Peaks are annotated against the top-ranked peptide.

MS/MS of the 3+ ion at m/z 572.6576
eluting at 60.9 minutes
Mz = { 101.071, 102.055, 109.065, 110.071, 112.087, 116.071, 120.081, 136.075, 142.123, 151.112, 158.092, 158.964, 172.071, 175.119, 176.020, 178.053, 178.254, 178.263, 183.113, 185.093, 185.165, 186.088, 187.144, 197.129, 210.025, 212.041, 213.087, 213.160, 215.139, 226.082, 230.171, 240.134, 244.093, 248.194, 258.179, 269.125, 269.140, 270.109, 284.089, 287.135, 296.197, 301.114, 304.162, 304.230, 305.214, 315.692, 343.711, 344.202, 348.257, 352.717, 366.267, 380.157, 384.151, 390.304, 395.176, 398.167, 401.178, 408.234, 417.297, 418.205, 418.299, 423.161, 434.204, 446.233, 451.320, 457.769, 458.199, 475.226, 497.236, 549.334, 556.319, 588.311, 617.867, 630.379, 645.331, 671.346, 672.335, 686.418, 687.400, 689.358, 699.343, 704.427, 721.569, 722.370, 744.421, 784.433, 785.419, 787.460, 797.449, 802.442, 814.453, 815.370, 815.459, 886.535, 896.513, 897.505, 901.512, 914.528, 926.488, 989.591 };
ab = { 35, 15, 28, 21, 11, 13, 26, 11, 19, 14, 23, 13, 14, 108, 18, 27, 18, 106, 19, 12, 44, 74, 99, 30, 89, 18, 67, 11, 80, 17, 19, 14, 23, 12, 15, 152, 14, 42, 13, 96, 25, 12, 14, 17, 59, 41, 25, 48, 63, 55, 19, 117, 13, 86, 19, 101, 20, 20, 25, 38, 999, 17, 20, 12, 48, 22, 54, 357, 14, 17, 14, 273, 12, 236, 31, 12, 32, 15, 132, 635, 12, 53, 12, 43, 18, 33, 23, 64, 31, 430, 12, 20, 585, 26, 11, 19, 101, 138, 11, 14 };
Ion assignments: imm Q at 101.071, imm E at 102.055, imm R-NH3 at 112.087, y1-NH3 at 158.092, internal-GN at 172.071, y1 at 175.119, internal-PD-CO at 185.093, internal-VI-CO at 185.165, internal-GQ at 186.088, internal-IT-CO at 187.144, internal-IT-H2O at 197.129, internal-PD at 213.087, internal-VI at 213.160, internal-IT at 215.139, internal-NE-H2O at 226.082, internal-NE at 244.093, internal-PDG at 270.109, y2-NH3 at 287.135, internal-DGQ at 301.114, y2 at 304.162, whole tag at 305.214, a1 at 390.304, internal-PDGQ at 398.167, y3-NH3 at 401.178, y3 at 418.205, b1 at 418.299, y4-NH3 at 458.199, y4 at 475.226, internal-PDGQV at 497.236, y5 at 588.311, b3 at 630.379, y6-H2O at 671.346, y6-NH3 at 672.335, b4 at 687.400, y6 at 689.358, y7-H2O at 784.433, y7-NH3 at 785.419, a5 at 787.460, b5-H2O at 797.449, y7 at 802.442, b5 at 815.459, a6 at 886.535, b6-H2O at 896.513, b6-NH3 at 897.505, y8 at 901.512, b6 at 914.528
Candidate: (tmtpro)-LPDGQVITIGNER - 99%
Molecular formula: C68[13C]7H127N19[15N]2O24; Monoisotopic mass: 1714.9538 Da; Error: -1.7 ppm; Matched intensity: 77%; Bonds covered: 11 of 12; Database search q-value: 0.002; Observed mass: 1714.951 Da; Cleavage: one end was not made by the enzyme; Residues the ladder does not order: P2-D3

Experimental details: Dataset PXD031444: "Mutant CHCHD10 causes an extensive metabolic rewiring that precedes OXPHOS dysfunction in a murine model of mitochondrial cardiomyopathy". In terms of species, the sample is from Mus musculus. The sample: material: heart. Protease for the digest: trypsin. Spectra from Orbitrap Fusion Lumos, fragmentation method HCD.